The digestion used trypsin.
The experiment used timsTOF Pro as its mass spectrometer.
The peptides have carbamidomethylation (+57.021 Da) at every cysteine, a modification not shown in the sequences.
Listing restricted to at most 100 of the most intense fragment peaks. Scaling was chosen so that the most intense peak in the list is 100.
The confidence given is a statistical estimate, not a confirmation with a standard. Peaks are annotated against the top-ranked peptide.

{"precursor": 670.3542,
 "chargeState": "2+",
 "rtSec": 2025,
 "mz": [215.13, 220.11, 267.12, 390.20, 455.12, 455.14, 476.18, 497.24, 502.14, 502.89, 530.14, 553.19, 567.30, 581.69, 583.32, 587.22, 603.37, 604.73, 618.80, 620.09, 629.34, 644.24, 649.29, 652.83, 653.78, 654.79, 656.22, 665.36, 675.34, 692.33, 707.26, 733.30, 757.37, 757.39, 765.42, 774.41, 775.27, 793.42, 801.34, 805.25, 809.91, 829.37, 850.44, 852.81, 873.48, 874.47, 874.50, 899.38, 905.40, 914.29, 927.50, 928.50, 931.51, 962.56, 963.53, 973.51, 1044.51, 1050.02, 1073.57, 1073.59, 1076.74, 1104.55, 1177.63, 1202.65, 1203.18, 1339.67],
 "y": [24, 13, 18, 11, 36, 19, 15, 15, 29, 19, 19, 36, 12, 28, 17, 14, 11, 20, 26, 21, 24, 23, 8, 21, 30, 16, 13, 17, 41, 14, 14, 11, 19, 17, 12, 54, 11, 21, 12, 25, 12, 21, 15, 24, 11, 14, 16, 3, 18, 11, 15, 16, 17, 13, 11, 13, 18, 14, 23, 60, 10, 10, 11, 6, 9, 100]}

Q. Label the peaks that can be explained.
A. {"y6": 675.34, "y7": 774.41, "y8": 873.48, "y10": 1073.59, "b6": 665.36, "b7": 793.42, "a7": 765.42}

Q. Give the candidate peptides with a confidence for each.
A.
* HELSVVQIDSGR	high

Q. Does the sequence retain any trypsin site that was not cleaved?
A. No missed cleavages.

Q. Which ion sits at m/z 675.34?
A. The signal at m/z 675.34 is annotated y6: the last 6 residues (QIDSGR), charge 1+.